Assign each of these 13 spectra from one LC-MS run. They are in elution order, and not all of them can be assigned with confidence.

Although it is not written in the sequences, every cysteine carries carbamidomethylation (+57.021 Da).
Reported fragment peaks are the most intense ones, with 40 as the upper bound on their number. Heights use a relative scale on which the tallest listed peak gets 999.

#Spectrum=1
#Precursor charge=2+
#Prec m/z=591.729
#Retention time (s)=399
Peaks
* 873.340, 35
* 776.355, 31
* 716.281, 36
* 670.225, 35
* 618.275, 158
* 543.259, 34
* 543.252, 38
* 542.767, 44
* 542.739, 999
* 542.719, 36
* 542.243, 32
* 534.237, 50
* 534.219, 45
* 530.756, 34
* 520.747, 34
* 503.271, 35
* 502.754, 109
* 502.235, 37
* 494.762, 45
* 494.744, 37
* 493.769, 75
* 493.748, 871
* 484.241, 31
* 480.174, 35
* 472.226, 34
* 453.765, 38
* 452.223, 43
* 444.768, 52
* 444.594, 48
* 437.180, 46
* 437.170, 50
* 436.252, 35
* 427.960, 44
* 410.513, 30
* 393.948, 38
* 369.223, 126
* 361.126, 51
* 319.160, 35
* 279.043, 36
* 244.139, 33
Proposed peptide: LAPAT(ph)S(ph)YDGK
Estimated confidence: very low
Competing matches: LAPAT(ph)SY(ph)DGK - very low; LAPATS(ph)Y(ph)DGK - very low
Peak annotations (first sequence):
y3: 319.160
b5: 534.237
b5-H3PO4: 436.252
precursor-H3PO4++: 542.739

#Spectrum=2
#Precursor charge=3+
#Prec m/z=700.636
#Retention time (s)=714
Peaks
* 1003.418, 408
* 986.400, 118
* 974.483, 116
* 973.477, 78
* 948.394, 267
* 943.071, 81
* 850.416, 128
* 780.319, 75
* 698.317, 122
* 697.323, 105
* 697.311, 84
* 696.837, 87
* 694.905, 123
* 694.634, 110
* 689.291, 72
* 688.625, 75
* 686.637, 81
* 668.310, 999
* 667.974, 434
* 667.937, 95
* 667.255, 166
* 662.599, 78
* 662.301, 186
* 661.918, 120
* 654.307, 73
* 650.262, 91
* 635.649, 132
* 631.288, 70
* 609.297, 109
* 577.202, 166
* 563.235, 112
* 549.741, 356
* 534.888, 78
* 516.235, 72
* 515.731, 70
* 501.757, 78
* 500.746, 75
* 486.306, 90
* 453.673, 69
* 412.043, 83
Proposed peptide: KAENPS(ph)PRS(ph)PSSQTPNSR
Estimated confidence: very low
Competing matches: KAENPS(ph)PRSPSSQT(ph)PNSR - very low; KAENPS(ph)PRSPSS(ph)QTPNSR - very low
Peak annotations (first sequence):
y9: 973.477
y12++: 697.311
y17++: 986.400
b6-H3PO4: 609.297
precursor-H3PO4+++: 667.974
precursor-H2O+++: 694.634
precursor-H3PO4+++ M+1: 668.310

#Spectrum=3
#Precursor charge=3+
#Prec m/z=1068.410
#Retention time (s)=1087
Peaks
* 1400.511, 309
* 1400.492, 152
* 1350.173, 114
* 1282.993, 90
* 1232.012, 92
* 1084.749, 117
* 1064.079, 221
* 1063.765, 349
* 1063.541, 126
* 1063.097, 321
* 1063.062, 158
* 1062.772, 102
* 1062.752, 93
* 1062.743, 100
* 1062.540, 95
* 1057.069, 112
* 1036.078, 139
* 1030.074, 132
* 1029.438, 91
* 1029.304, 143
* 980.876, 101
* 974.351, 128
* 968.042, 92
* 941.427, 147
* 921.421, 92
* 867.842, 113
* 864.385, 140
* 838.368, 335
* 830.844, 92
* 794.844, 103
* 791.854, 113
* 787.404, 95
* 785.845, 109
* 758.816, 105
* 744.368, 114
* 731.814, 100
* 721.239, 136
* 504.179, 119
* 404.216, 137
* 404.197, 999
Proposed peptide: unknown

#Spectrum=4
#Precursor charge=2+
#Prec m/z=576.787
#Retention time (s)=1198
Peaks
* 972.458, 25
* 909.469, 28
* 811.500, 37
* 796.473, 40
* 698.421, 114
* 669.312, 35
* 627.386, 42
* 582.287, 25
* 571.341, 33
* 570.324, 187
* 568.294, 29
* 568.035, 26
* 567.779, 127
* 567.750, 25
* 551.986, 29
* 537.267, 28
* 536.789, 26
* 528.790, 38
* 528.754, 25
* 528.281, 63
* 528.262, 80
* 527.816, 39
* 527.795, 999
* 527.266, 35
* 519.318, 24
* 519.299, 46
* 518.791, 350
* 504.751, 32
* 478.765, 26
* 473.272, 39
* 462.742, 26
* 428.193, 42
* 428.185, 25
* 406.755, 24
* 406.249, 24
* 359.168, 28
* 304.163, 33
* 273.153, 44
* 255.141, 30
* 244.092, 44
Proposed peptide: ENIKPSLGS(ph)K
Estimated confidence: medium
Competing matches: ENIKPS(ph)LGSK - very low
Peak annotations (first sequence):
y8: 909.469
b2: 244.092
y3-H3PO4: 273.153
y5-H3PO4: 473.272
y6-H3PO4: 570.324
y7-H3PO4: 698.421
y8-H3PO4: 811.500
y8-H3PO4++: 406.249
precursor-H3PO4++: 527.795
precursor-H2O++: 567.779
y8-H3PO4++ M+1: 406.755

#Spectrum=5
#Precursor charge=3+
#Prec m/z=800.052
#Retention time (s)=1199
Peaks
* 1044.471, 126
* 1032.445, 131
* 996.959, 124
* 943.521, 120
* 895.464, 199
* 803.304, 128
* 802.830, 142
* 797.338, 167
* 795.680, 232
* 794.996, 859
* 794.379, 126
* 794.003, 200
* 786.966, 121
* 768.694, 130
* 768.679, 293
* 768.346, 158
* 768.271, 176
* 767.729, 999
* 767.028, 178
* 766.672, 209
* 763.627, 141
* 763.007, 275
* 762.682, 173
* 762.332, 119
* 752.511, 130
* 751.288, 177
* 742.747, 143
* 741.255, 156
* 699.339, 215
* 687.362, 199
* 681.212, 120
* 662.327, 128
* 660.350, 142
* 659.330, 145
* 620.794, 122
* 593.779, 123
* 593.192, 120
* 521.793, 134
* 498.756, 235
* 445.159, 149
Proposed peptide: KESKEEETS(ph)IDVAGKPNEVTK
Estimated confidence: very low
Competing matches: KES(ph)KEEETSIDVAGKPNEVTK - very low; KESKEEET(ph)SIDVAGKPNEVTK - very low
Peak annotations (first sequence):
y6: 687.362
y9: 943.521
y10++: 521.793
precursor-NH3+++: 794.379

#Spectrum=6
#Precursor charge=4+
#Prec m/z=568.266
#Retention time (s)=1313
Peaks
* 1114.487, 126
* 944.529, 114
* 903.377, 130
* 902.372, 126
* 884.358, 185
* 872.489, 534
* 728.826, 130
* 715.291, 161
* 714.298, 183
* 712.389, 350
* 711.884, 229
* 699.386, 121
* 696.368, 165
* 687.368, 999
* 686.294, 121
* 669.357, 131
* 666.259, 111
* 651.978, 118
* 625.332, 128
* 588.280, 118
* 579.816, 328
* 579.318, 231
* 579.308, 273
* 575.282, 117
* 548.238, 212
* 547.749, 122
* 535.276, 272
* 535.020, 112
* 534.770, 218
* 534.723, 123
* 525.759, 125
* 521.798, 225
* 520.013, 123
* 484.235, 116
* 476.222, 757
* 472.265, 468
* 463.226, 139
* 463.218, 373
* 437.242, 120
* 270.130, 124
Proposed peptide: ES(ph)KEEETSIDVAGKPNEVTK
Estimated confidence: low
Competing matches: ESKEEET(ph)SIDVAGKPNEVTK - very low; ESKEEETS(ph)IDVAGKPNEVTK - very low
Peak annotations (first sequence):
y6: 687.368
y8: 872.489
y9++: 472.265
y10++: 521.798
y11++: 579.308
y6-H2O: 669.357
b6-H3PO4: 714.298
b8-H3PO4: 902.372
b8-H3PO4 M+1: 903.377

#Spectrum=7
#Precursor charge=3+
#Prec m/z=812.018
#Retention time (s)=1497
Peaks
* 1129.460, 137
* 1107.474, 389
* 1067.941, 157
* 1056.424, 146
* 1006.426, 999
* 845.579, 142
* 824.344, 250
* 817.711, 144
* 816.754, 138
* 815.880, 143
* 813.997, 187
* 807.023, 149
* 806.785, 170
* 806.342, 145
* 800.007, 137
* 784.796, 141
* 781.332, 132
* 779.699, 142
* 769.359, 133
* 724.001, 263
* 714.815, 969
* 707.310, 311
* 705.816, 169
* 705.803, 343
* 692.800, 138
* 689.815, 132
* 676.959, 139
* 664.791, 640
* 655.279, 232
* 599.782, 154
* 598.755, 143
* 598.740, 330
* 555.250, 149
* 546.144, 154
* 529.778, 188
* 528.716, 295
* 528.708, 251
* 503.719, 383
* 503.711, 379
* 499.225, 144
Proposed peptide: KRSS(ph)ECLDGTLTPSDGQSMER
Estimated confidence: very low
Competing matches: KRS(ph)SECLDGTLTPSDGQSMER - very low
Peak annotations (first sequence):
y6: 707.310
y9: 1006.426
y9++: 503.719
y10: 1107.474
y13++: 689.815
b8: 1056.424
b8++: 528.716
b12++: 714.815
b10-H2O++: 598.740
b11-H2O++: 655.279
b12-H2O++: 705.803
precursor-NH3+++: 806.342

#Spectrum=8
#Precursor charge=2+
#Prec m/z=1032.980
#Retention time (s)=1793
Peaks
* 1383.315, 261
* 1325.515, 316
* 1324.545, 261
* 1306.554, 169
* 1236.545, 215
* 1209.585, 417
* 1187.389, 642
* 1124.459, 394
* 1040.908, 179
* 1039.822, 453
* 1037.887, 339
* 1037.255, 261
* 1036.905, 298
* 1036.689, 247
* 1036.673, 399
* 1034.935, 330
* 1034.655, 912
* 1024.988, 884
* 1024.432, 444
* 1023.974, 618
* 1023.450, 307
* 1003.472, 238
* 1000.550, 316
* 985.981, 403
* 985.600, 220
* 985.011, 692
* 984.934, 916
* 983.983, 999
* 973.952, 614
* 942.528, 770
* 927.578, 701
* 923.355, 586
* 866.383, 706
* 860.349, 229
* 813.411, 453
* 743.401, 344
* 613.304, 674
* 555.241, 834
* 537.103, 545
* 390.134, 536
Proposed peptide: RASPNSDDT(ph)VLSPQELQK
Estimated confidence: very low
Competing matches: RAS(ph)PNSDDTVLSPQELQK - very low; RASPNS(ph)DDTVLSPQELQK - very low
Peak annotations (first sequence):
y8: 942.528
b6: 613.304
b11: 1236.545
b12-NH3: 1306.554
precursor-H3PO4++: 983.983
precursor-H2O++: 1023.974

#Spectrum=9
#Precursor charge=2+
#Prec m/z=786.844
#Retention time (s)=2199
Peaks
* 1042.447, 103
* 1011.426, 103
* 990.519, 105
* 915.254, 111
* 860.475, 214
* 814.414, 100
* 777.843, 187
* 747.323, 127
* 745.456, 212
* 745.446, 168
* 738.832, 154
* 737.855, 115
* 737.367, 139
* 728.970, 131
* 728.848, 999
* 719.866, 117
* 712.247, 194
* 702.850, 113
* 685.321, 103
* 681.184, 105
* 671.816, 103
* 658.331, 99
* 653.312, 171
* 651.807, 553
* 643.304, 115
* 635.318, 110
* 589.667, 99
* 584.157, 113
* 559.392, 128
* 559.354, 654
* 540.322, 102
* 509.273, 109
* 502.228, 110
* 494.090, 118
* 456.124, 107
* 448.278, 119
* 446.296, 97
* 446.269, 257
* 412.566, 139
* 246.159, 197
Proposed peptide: ATS(ph)DEEDSVLSIAR
Estimated confidence: fairly high
Competing matches: AT(ph)SDEEDSVLSIAR - very low
Peak annotations (first sequence):
y2: 246.159
y4: 446.269
y5: 559.354
y7: 745.456
y8: 860.475
b5: 584.157
b8: 915.254
y12-H3PO4++: 651.807
precursor-H3PO4++: 737.855
precursor-H2O++: 777.843

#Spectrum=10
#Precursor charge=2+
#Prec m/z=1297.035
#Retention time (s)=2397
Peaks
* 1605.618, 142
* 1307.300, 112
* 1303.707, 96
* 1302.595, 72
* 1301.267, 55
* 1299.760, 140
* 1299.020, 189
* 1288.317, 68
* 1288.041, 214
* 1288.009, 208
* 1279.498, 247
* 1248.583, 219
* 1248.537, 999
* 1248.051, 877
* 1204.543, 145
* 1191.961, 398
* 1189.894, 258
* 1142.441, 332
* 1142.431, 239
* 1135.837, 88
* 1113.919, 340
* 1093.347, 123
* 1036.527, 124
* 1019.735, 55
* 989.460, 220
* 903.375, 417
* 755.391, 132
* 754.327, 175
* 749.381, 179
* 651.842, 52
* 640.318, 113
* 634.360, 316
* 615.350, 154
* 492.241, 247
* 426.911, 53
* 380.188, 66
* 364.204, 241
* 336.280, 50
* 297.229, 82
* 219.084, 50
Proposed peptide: LVVGTYDSSNASDSEFS(ph)DFETSR
Estimated confidence: very low
Competing matches: LVVGTYDSSNASDS(ph)EFSDFETSR - very low; LVVGTYDSSNAS(ph)DSEFSDFETSR - very low
Peak annotations (first sequence):
y4: 492.241
y6: 754.327
b6-H2O: 615.350
precursor-H3PO4++: 1248.051
precursor-H2O++: 1288.041

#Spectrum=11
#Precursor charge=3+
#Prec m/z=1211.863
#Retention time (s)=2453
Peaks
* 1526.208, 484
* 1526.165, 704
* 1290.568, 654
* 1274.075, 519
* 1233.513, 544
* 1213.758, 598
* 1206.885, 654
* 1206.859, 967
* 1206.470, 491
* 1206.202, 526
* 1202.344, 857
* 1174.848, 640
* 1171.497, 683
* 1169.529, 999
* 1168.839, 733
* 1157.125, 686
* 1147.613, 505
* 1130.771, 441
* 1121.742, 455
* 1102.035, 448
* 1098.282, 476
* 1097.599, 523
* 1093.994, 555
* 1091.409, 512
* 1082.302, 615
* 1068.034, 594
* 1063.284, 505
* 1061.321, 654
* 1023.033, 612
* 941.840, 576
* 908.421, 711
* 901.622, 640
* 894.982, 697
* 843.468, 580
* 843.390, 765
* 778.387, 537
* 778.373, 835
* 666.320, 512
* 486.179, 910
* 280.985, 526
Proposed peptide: (ac)-AEQDVENDLLDYDEEEEPQAPQEST(ph)PAPPKK
Estimated confidence: very low
Competing matches: (ac)-AEQDVENDLLDYDEEEEPQAPQES(ph)TPAPPKK - very low
Peak annotations (first sequence):
y14++: 778.373
y19++: 1093.994
b4: 486.179
b10: 1169.529
precursor-NH3+++: 1206.202

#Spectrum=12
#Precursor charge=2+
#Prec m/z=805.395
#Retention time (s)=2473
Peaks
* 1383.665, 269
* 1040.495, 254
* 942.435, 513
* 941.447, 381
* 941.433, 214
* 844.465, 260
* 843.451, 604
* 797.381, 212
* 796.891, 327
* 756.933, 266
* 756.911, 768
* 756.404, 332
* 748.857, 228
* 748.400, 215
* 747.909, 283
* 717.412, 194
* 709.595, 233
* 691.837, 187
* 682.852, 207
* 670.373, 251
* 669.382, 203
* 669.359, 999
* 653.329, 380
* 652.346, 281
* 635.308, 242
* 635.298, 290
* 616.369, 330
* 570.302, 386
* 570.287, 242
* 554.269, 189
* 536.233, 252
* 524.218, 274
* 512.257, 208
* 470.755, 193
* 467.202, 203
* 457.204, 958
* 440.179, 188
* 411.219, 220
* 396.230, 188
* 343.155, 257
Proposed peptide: LNNDLVGS(ph)TENLLK
Estimated confidence: medium
Competing matches: LNNDLVGST(ph)ENLLK - very low
Peak annotations (first sequence):
y5: 616.369
y6: 717.412
y8: 941.433
y9: 1040.495
y12++: 691.837
y13++: 748.857
b4: 457.204
b5: 570.287
b6: 669.359
y8-H3PO4: 843.451
b4-NH3: 440.179
precursor-H3PO4++: 756.404
precursor-NH3++: 796.891

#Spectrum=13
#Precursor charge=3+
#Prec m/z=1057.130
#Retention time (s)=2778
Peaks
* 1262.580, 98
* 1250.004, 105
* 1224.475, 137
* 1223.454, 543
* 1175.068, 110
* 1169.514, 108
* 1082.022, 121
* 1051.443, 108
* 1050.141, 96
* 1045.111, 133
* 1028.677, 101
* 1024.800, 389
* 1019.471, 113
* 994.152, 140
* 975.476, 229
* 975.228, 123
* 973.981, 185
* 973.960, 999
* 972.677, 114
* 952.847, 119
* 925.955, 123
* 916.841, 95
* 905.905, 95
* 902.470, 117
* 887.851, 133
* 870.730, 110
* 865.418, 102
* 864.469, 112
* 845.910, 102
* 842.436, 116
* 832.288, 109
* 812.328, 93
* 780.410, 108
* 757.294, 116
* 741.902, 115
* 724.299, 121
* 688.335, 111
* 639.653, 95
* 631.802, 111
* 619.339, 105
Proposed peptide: HS(ph)SGEQDTSTLPS(ph)PPLLTTVEDVNQDNK
Estimated confidence: very low
Competing matches: HSS(ph)GEQDTSTLPS(ph)PPLLTTVEDVNQDNK - very low; WTHDKYQGDGIVEDEEETM(ox)ENNEEKK - very low; HSSGEQDTS(ph)TLPS(ph)PPLLTTVEDVNQDNK - very low
Peak annotations (first sequence):
y11: 1262.580
y11++: 631.802
y12++: 688.335
y17++: 973.960
y21++: 1175.068
b11: 1223.454
b21++: 1169.514
precursor-NH3+++: 1051.443

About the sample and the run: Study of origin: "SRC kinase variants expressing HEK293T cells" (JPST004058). The analysed material came from Homo sapiens. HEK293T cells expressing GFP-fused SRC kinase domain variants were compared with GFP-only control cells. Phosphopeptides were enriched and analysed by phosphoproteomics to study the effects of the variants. Protease for the digest: trypsin.